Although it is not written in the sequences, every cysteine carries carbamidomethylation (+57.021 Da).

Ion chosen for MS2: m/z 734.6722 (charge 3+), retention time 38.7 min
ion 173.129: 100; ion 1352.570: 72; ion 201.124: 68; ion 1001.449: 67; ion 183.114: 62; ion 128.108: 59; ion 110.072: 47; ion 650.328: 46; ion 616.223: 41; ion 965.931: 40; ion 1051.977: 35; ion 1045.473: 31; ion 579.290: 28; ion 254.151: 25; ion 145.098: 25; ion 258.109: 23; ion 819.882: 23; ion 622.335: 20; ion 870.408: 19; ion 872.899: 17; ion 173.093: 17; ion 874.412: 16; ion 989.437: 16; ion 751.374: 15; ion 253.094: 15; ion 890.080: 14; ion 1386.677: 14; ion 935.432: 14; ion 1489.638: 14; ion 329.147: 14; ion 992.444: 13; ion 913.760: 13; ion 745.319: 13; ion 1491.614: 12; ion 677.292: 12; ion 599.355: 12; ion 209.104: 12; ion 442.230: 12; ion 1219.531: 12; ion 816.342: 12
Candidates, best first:
1. VTAGEALAHPYFESLHDTED: 0.90
Molecular formula: C97H140N24O35
Monoisotopic mass: 2200.9913 Da
Mass error: +1.6 ppm
Intensity explained: 66%
Protein match: Mitogen-activated protein kinase 12 (MAPK12, P53778)
Explained peaks: 110.07 = imm(H), 145.10 = int. TA-CO, 173.09 = int. TA, 173.13 = a2, 183.11 = b2-H2O, 201.12 = b2, 209.10 = int. AH, 253.09 = int. HD, 254.15 = b3-H2O, 258.11 = int. AGE, 329.15 = int. AGEA, 616.22 = y5, 745.32 = y12++, 816.34 = y7, 872.90 = y15++, 965.93 = y17++, 992.44 = y18-H2O++, 1001.45 = y18++, 1051.98 = y19++, 1352.57 = y11, 1386.68 = b13, 1489.64 = y12

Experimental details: Species sampled: Homo sapiens. The method of fragmentation was HCD.